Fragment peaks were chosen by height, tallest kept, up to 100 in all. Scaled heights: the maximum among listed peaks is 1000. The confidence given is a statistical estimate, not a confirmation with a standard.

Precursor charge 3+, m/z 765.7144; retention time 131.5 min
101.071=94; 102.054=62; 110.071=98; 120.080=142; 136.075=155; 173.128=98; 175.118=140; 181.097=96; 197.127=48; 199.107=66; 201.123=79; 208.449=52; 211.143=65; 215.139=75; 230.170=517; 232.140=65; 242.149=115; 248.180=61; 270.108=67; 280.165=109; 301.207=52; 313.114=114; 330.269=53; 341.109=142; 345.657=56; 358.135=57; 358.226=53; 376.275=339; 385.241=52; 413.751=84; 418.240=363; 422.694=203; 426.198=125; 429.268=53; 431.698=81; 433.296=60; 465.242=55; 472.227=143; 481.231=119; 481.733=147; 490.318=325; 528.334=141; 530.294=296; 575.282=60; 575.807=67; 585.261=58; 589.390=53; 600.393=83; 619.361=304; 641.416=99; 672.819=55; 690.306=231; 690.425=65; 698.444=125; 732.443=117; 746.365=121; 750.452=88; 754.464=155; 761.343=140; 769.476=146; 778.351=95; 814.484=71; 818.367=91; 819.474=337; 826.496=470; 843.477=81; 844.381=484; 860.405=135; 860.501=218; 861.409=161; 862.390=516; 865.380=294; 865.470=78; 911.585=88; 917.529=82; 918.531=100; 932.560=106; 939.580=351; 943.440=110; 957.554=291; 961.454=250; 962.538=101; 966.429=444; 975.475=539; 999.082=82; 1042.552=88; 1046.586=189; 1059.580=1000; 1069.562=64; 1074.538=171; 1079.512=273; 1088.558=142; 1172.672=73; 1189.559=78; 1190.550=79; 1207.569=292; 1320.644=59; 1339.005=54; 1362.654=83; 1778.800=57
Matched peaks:
175.118,y1
232.140,y2
418.240,y4
778.351,y7
865.380,y8
966.429,y9
1079.512,y10
1207.569,y11
1320.644,y12
301.207,b1
575.282,b3
690.306,b4
761.343,b5
862.390,b6
975.475,b7
1088.558,b8
1189.559,y11-H2O
1190.550,y11-NH3
844.381,b6-H2O
101.071,immonium Q
230.170,intact tag
Peptide: [+229.1629]-AC[+57.0215]NDATLIQITSNMDSVGR (confident, 99%)
Modifications: a TMT 6/10/11-plex tag on the N-terminus and carbamidomethylation on C2
Mass error: +0.7 ppm
Explained intensity: 32%
Bond coverage: 14 of 18
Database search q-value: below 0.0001
Source protein: G protein subunit beta 4 (GNB4, A0ABI7Z5G8)
Residues: 24-42
Order taken from the database: C2-N3, N13-D15, S16-V17
Probably co-isolated: [+229.1629]-WNTDNTLGTEISLENK[+229.1629] (3+, m/z 765.07): y1 376.275, y2 490.318, b2 530.294, y3 619.361, y4 732.443, b4 746.365, y5 819.474, b5 860.405, y6 932.560, b6 961.454, b7 1074.538

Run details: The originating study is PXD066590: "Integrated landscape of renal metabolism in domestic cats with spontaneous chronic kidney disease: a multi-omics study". Biological source: Felis catus. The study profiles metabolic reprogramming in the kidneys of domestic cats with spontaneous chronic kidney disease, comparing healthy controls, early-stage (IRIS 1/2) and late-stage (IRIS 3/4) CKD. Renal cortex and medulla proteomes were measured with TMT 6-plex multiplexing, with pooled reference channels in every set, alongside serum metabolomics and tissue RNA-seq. Sample details: material: kidney cortex. Digestion was done with trypsin. Instrument for these spectra: Orbitrap Fusion Lumos.